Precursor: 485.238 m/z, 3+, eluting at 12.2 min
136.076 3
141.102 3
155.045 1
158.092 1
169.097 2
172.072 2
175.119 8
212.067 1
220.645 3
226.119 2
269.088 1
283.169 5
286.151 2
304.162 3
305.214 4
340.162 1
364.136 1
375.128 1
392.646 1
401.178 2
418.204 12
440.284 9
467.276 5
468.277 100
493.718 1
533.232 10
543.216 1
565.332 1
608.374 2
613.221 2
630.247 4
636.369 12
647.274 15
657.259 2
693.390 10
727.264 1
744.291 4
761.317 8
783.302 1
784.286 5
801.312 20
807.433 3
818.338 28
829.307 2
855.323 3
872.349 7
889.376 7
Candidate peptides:
* (+304.21)-YPAGNNDNER (confident, 99%)
PTMs: a TMTpro tag on the N-terminus; Theoretical neutral mass: 1452.6918 Da; Bonds covered: 9 of 9
Assignments:
136.076 3 Imm-Y
141.102 3 int(PA-CO)
155.045 1 unknown
158.092 1 y_1-NH3
169.097 2 int(PA)
172.072 2 int(GN)
175.119 8 y_1
212.067 1 unknown
220.645 3 unknown
226.119 2 int(PAG)
269.088 1 unknown
283.169 5 unknown
286.151 2 y_2-H2O
304.162 3 y_2
305.214 4 intact tag
340.162 1 int(PAGN)
364.136 1 unknown
375.128 1 unknown
392.646 1 unknown
401.178 2 y_3-NH3
418.204 12 y_3
440.284 9 a_1
467.276 5 unknown
468.277 100 b_1
493.718 1 y_9^2+
533.232 10 y_4
543.216 1 unknown
565.332 1 b_2
608.374 2 a_3
613.221 2 unknown
630.247 4 y_5-NH3
636.369 12 b_3
647.274 15 y_5
657.259 2 unknown
693.390 10 b_4
727.264 1 unknown
744.291 4 y_6-NH3
761.317 8 y_6
783.302 1 unknown
784.286 5 unknown
801.312 20 y_7-NH3
807.433 3 b_5
818.338 28 y_7
829.307 2 unknown
855.323 3 unknown
872.349 7 y_8-NH3
889.376 7 y_8

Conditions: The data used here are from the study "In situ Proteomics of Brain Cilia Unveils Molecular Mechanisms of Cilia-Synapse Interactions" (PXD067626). Derived from Mus musculus. Experimental condition: extract: streptavidin-enriched biotinylated proteins; fraction: fraction 2. Proteins were proteolysed with trypsin. The fragmentation method was HCD.